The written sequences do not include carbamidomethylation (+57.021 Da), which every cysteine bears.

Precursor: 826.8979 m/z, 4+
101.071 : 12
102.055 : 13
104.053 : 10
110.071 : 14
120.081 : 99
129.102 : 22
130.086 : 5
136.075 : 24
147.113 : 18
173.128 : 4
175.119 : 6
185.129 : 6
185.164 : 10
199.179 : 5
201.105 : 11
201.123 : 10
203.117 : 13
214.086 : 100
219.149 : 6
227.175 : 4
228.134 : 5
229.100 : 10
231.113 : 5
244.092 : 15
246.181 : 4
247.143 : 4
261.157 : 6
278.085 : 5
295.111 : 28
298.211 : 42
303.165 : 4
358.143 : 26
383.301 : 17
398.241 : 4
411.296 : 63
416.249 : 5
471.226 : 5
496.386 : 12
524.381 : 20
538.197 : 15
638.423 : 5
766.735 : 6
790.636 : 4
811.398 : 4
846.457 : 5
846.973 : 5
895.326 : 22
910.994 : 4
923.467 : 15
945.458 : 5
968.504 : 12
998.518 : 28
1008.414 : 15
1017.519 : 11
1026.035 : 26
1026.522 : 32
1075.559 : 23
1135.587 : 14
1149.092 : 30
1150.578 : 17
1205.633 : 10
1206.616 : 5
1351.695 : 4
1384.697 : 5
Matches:
#1 FM[Oxidation]QDPMEIFVDDETKLTLHGLQQYYVK - fairly confident, 90%
Modifications: oxidation on M2
Molecular formula: C150H226N34O46S2
Mass error: -6.3 ppm
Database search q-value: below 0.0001
Protein match: Spliceosome RNA helicase Ddx39b (Ddx39b, Q9Z1N5)
Taxon: Mus musculus
Neutral mass: 3303.562 Da
Peak annotations:
120.081	immonium F
1149.092	y19(2+)
295.111	b2
998.518	y8
358.143	internal PME
1026.035	y17(2+)
136.075	immonium Y
1075.559	y18(2+)
895.326	b7
129.102	y1-18
147.113	y1
1008.414	b8
244.092	internal QD
538.197	b4
1135.587	y9
110.071	immonium H
102.055	immonium E
101.071	immonium Q
968.504	y16(2+)
1017.519	y17-17(2+)
201.105	internal PM-28
229.100	internal PM
1205.633	y20(2+)
104.053	immonium M
219.149	internal FV-28
231.113	b2-64
471.226	internal PMEI
130.086	y1-17
811.398	y6-17
246.181	y2
247.143	internal FV
910.994	y15(2+)

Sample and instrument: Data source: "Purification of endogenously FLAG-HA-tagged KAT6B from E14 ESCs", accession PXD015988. Origin (species): Mus musculus. Conditions of this sample: strain: E14 embryonic stem cells; material: nuclear extract; genotype: endogenous N-terminal FLAG-HA-tagged Kat6b; treatment: FLAG affinity purification, bait KAT6B; extract: anti-FLAG pull-down eluate, in-gel trypsin digest. Digestion of the proteins employed trypsin. The peptide ions were fragmented by HCD; the mass spectrometer was Orbitrap Fusion Lumos.